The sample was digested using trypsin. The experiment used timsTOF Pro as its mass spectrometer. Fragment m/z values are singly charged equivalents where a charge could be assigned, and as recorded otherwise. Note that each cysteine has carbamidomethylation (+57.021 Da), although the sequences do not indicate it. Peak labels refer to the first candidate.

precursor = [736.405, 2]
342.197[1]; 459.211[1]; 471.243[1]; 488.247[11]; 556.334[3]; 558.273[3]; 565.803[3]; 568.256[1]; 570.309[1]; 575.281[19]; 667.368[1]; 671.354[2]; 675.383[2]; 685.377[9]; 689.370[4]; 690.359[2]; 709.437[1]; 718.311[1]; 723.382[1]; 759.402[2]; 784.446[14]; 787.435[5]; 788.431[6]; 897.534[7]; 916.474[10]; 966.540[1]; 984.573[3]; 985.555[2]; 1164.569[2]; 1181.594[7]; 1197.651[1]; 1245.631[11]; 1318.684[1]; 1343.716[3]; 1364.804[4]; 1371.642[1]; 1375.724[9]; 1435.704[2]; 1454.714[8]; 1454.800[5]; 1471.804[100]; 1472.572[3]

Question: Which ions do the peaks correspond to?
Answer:
488.247	y4
575.281	y5
787.435	y7
916.474	y8
565.803	y9^2
1245.631	y10
342.197	b3
556.334	b4
685.377	b5
784.446	b6
897.534	b7
984.573	b8
671.354	y11-NH3^2
667.368	b5-H2O
966.540	b8-H2O
1471.804	p
459.211	int. DK(+86.04)E
558.273	int. DK(+86.04)EV

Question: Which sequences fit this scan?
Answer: LIDK(+86.04)EVISPDTR
Certainty: good, 90%
Other candidates: none close

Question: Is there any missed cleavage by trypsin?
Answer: No site was missed.

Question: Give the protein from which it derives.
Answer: NADH-cytochrome b5 reductase 3 (Cyb5r3, Q9DCN2), residues 47 to 58.

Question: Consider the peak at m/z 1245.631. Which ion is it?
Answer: At m/z 1245.631 the ion is y10, which denotes the last 10 residues (DKEVISPDTR), charge 1+.